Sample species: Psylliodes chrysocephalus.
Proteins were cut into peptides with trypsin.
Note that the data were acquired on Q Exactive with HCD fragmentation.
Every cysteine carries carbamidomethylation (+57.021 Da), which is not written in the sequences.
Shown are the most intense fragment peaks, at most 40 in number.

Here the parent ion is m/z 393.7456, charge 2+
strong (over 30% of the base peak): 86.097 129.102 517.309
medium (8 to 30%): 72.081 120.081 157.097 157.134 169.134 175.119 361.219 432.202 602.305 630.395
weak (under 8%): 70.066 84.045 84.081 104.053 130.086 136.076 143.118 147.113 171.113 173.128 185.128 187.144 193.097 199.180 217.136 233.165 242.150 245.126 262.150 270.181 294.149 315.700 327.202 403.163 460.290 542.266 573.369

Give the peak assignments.
- Imm-V, 72.081
- Imm-L/I, 86.097
- a2, 129.102
- internal IG-CO, 143.118
- b2, 157.097
- internal IG, 171.113
- y1, 175.119
- y2-NH3, 245.126
- y2, 262.150
- b3, 270.181
- y6^2, 315.700
- b4, 327.202
- y3, 361.219
- y4, 460.290
- y5, 517.309
- y6, 630.395

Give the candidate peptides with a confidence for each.
1. GVIGVVSR	firm

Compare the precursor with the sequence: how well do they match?
The deviation from the calculated m/z of 393.7452 is +0.9 ppm.

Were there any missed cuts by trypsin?
None were missed.

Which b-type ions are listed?
b2, b3 and b4.